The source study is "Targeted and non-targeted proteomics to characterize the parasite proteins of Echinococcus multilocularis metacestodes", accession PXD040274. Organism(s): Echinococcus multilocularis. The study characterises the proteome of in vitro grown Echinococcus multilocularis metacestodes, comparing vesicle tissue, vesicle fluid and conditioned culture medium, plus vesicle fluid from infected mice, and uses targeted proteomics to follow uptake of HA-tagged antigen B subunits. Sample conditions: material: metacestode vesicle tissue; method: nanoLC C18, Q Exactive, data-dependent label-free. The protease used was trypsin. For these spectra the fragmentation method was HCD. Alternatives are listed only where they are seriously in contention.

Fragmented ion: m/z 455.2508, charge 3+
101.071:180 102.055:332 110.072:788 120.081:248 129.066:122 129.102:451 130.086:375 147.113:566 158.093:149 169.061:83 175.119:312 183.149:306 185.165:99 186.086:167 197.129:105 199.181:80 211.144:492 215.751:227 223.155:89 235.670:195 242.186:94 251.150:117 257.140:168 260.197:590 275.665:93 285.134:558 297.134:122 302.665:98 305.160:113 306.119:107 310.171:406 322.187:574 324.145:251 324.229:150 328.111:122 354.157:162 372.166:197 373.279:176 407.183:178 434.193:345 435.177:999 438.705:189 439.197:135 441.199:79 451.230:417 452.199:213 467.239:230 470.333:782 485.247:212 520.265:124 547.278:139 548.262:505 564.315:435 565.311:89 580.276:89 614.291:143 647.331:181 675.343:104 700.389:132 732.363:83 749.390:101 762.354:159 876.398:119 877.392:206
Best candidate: QWHLVDDPLLK
Certainty: 0.99
Could also be: nothing close
Mods: none
Elemental formula: C64H98N16O17
Calculated mass: 1362.7296 Da
Bond coverage: 6 of 10
Source protein: 1,4-alpha-glucan branching enzyme (EmuJ_000239850, A0A087W1Q2)
Measured neutral mass: 1362.731 Da
Peak annotations:
a1+ 101.071
imm(H) 110.072
y1-H2O+ 129.102
y1-NH3+ 130.086
y1+ 147.113
int PL-CO 183.149
int PL 211.144
int HL-CO 223.155
y4++ 235.670
y2-H2O+ 242.186
int HL 251.150
y2+ 260.197
b2-H2O+ 297.134
int WH 324.145
int PLL 324.229
int DDP 328.111
y3+ 373.279
b3-H2O+ 434.193
b3-NH3+ 435.177
b7-H2O++ 438.705
b7-NH3++ 439.197
int DDPL 441.199
b3+ 452.199
y4+ 470.333
b4-H2O+ 547.278
b4-NH3+ 548.262
b5-NH3+ 647.331
y6+ 700.389
b6-NH3+ 762.354
b7-H2O+ 876.398
b7-NH3+ 877.392